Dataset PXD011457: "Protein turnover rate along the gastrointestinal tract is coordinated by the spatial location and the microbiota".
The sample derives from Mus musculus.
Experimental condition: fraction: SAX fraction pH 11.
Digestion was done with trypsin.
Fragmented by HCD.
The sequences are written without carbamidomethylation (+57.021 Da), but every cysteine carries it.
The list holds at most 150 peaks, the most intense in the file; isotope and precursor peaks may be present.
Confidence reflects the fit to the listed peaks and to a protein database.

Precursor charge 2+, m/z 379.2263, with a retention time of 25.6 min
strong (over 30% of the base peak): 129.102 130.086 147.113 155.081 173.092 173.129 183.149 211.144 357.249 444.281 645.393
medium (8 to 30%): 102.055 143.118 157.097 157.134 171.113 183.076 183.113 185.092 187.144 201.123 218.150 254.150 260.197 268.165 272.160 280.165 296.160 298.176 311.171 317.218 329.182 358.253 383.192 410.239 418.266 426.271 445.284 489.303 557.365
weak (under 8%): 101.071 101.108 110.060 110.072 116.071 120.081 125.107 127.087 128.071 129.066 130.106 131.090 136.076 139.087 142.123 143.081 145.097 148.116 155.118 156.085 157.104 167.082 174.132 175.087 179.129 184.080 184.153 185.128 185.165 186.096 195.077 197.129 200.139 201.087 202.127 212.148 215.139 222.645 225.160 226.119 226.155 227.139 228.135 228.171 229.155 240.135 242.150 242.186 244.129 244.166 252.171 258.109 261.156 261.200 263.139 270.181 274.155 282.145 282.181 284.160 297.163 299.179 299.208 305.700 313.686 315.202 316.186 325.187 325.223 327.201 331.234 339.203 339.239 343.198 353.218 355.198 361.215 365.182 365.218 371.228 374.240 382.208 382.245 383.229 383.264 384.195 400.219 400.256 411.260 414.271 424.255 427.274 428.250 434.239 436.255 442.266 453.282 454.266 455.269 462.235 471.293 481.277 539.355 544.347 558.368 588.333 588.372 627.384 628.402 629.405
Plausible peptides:
1) EALSPIK	moderate, 65%
2) EAISPLK	very weak, 35%
Mass alone cannot separate the I and L versions.
What each peak is for the leading candidate: imm. K = 101.108, a1 = 102.055, y1-H2O = 129.102, y1-NH3 = 130.086, y1-H2O isotope = 130.106, y1-NH3 isotope = 131.090, y1 = 147.113, y1 isotope = 148.116, a2 = 173.092, b2-H2O = 183.076, b2-H2O isotope = 184.080, b2 = 201.087, y4^2 = 222.645, y2-H2O = 242.186, internal ALS-H2O = 254.150, y2 = 260.197, y2 isotope = 261.200, y5-H2O^2 = 270.181, internal ALS = 272.160, internal LSP-H2O = 280.165, b3-H2O = 296.160, b3-H2O isotope = 297.163, internal LSP = 298.176, internal LSP isotope = 299.179, y6-H2O^2 = 305.700, y3-H2O = 339.239, y3 = 357.249, y3 isotope = 358.253, b4-H2O = 383.192, b4-H2O isotope = 384.195, internal LSPI = 411.260, y4-H2O = 426.271, y4-H2O isotope = 427.274, y4 = 444.281, y4 isotope = 445.284, y5-H2O = 539.355, y5 = 557.365, y5 isotope = 558.368, y6 = 628.402, y6 isotope = 629.405
Probably mixed in: LGVATVAK/2 at m/z 379.74, with b2 = 171.113, y2 = 218.150, y3 = 317.218, y4 = 418.266, b5 = 442.266, y5 = 489.303, y6 = 588.372, y7 = 645.393